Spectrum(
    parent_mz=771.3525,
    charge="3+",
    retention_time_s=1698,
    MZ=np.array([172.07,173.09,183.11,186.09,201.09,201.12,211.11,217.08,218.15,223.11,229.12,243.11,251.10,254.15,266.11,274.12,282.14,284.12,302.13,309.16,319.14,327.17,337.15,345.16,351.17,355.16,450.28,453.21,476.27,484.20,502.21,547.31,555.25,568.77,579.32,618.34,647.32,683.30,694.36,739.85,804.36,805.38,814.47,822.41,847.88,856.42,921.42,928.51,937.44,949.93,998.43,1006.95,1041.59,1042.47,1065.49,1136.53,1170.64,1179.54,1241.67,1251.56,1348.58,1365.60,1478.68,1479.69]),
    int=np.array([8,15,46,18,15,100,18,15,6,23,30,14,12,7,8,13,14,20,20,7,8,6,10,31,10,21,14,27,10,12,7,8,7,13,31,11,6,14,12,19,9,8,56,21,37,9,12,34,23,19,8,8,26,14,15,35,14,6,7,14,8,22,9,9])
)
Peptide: EVANGFSELNDAQDQDERFK (firm)
Modified residues: none | Theoretical neutral mass: 2311.0353 Da | Share of listed intensity explained: 56% | Backbone bonds with an ion: 16 of 19 | Source protein: Lysine--tRNA ligase (lysS, B6EMX2) | Position in protein: 418-437 | Precursor neutral mass: 2311.036 Da
Marked peaks:
| m/z | ion |
|---|---|
| 201.12 | a_2 |
| 847.88 | y_14^2 |
| 1136.53 | y_9 |
| 579.32 | y_4 |
| 229.12 | b_2 |
| 453.21 | b_5-18 |
| 937.44 | y_7 |
| 1365.60 | y_11 |
| 822.41 | y_6 |
| 949.93 | y_16^2 |
| 739.85 | y_12^2 |
| 211.11 | b_2-18 |
| 186.09 | AN internal |
| 217.08 | SE internal |
| 1065.49 | y_8 |
| 1251.56 | y_10 |
| 1042.47 | y_18^2 |
| 450.28 | y_3 |
| 683.30 | y_11^2 |
| 243.11 | ANG internal |
| 282.14 | b_3-18 |
| 568.77 | y_9^2 |
| 921.42 | y_15^2 |
| 694.36 | y_5 |
| 1479.69 | y_12 M+1 |
| 1478.68 | y_12 |
| 804.36 | y_13^2 |
| 805.38 | y_6-17 |
| 998.43 | y_17-17^2 |
| 319.14 | NGF internal |
| 172.07 | NG internal |
| 1006.95 | y_17^2 |
| 1348.58 | y_11-17 |
Likely interfering peptide: EATAELNPVAATEVK/2 at m/z 771.90, with b_2 201.09, b_3 302.13, y_4 476.27, b_5 502.21, y_5 547.31, y_6 618.34, y_8 814.47, y_9 928.51, y_10 1041.59, y_11 1170.64, y_12 1241.67

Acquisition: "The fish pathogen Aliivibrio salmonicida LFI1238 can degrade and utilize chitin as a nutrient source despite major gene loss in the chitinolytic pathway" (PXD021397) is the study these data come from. The sample comes from Aliivibrio salmonicida LFI1238. Conditions of this sample: strain: LFI1238; medium: minimal medium with 1% beta-chitin as sole carbon source; time: mid-exponential phase. Digestion enzyme: trypsin. The spectra come from Q Exactive, and fragmentation was by HCD.